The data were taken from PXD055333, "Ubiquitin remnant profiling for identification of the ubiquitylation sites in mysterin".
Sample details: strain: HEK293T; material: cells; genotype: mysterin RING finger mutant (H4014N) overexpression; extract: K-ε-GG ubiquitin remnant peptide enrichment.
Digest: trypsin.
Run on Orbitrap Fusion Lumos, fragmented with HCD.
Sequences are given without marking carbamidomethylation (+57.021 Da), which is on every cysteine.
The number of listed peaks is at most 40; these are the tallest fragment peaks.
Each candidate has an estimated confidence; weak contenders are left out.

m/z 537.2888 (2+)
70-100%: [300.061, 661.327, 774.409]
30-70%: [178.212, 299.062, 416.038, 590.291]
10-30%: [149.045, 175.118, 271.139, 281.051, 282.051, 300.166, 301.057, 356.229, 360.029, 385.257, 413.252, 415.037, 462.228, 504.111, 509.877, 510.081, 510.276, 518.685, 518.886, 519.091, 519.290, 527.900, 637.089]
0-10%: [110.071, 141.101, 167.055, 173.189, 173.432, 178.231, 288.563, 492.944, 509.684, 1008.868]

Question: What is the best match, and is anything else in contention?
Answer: GK[+114.0429]IAQATDR [99%]

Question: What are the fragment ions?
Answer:
175.118	y1
271.139	AQA internal
300.166	b2
385.257	a3
413.252	b3
462.228	y4
590.291	y5
661.327	y6
774.409	y7

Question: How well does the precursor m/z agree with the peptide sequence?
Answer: The error is +0.5 ppm relative to the theoretical m/z of 537.2885.

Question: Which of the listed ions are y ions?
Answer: y1, y4, y5, y6 and y7.